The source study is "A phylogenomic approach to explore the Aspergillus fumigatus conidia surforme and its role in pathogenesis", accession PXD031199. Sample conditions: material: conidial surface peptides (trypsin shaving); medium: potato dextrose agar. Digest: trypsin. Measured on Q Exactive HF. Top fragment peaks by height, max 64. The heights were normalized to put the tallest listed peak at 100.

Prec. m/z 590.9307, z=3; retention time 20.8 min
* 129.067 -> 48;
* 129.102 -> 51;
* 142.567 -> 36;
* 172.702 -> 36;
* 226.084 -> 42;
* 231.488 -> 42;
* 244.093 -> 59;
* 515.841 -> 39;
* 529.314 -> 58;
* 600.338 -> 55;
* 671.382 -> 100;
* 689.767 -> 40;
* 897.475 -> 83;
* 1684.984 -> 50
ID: EEQDEQDPEAAPERK, 90%
Elemental formula: C71H111N21O32 | Monoisotopic mass: 1769.7704 Da | Mass error: -0.1 ppm | Matched intensity: 55% | Bond coverage: 4 of 14 | Cleavage: one end was not made by the enzyme | Order not fixed by the main ion series: E1-D7, P8-E9, P12-K15
Interpreted peaks: 129.102: y(1)-H2O+ | 244.093: int QD | 529.314: y(4)+ | 600.338: y(5)+ | 671.382: y(6)+ | 897.475: y(8)+